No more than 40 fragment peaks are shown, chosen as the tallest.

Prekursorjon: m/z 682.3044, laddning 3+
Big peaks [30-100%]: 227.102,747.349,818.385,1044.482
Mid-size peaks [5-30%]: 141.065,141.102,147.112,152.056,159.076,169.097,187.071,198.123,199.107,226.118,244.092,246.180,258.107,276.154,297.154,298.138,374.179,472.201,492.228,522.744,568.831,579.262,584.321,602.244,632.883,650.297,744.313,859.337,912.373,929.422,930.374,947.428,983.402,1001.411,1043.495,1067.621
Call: GEGDAATEQAAPQ[Deamidated]APASSEEK
Match confidence: 99%
Formula: C82H129N23O38
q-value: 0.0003
Assignments: {"141.102": "int. AP-CO", "147.112": "y1", "159.076": "a2", "169.097": "int. AP", "187.071": "b2", "199.107": "int. PQ[Deamidated]-CO", "227.102": "int. PQ[Deamidated]", "244.092": "b3", "258.107": "int. EQ", "276.154": "y2", "298.138": "int. APQ[Deamidated]", "374.179": "y7++", "472.201": "int. PASSE", "492.228": "y4", "522.744": "y10++", "579.262": "y5", "602.244": "b7", "650.297": "y6", "747.349": "y7", "818.385": "y8", "859.337": "b9", "912.373": "b10-H2O", "929.422": "y9-H2O", "930.374": "b10", "947.428": "y9", "983.402": "b11-H2O", "1001.411": "b11", "1044.482": "y10"}

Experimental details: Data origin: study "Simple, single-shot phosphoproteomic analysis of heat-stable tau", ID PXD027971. The study covers Macaca mulatta and Rattus norvegicus. Recorded for this sample: material: dorsolateral prefrontal cortex; time: 19.5 years of age; age group: aged, low tau phosphorylation; extract: heat-stable fraction, TiO2 phosphopeptide enrichment. Proteins were proteolysed with trypsin. Source instrument: Q Exactive.